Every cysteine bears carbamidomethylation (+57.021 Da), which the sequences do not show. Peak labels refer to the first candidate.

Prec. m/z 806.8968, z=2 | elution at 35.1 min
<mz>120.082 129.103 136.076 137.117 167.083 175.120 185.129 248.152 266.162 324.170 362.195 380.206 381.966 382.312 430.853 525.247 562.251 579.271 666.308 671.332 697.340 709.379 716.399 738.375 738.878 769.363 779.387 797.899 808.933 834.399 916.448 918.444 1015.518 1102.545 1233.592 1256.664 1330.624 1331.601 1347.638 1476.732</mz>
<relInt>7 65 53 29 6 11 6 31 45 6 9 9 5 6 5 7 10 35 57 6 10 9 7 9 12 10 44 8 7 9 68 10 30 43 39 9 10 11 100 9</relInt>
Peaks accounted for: imm(F) = 120.08, y1 = 175.12, b2-H2O = 248.15, b2 = 266.16, int SVH = 324.17, b3-H2O = 362.20, b3 = 380.21, y4-NH3 = 562.25, y4 = 579.27, y5 = 666.31, b6 = 697.34, y12^2 = 738.38, y12^2 isotope = 738.88, y6 = 779.39, precursor-H2O^2 = 797.90, b7 = 834.40, y7 = 916.45, y8 = 1015.52, y9 = 1102.55, y10 = 1233.59, y11-NH3 = 1330.62, y11 = 1347.64
Proposed peptide: HKNMSVHLSPCFR (99%)
Molecular formula: C69H109N23O18S2 | Theoretical neutral mass: 1611.7762 Da | Mass error: +1.7 ppm | Explained intensity: 70% | Cleavages seen: 10 of 12 | Protein: Small ribosomal subunit protein uS17 (RPS11, P62280) | Location: 106-118

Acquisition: Origin (species): Homo sapiens. Conditions of this sample: material: cultured colon cancer cells; method: Q Exactive LC-MS/MS. Proteins were digested with trypsin. Fragmentation = HCD.